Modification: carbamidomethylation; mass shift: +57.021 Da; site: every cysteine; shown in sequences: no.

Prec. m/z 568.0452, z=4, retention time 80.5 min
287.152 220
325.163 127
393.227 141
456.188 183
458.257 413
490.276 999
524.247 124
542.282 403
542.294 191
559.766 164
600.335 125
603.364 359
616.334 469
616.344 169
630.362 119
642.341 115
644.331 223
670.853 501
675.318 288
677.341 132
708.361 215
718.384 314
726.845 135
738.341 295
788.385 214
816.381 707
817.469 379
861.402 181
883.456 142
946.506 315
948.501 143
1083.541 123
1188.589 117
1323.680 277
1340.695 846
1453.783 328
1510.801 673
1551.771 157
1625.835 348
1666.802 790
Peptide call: FRPGWDGLGSIHEVDLPAFR
Match probability: 0.99
Formula: C105H153N29O28 | Theoretical neutral mass: 2268.1440 Da | Bond coverage: 13 of 19 | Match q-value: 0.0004 | Peptide ends: one end was not made by the enzyme | Order not fixed by the main ion series: F1-G4, S10-I11, A18-R20
Fragment ions: y3 = 393.227 | y4 = 490.276 | y5 = 603.364 | y6 = 718.384 | y7 = 817.469 | y8 = 946.506 | y9 = 1083.541 | y9 2+ = 542.282 | y11 2+ = 642.341 | y12 = 1340.695 | y12 2+ = 670.853 | y13 = 1453.783 | y14 = 1510.801 | y15 = 1625.835 | b4 = 458.257 | b5 = 644.331 | b7 = 816.381 | b12 = 1323.680 | b13 2+ = 726.845 | b14 = 1551.771 | b15 = 1666.802 | b2-NH3 = 287.152 | a5 = 616.334 | a7 = 788.385 | internal PGWD = 456.188

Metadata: Protease for the digest: trypsin. Run on timsTOF HT.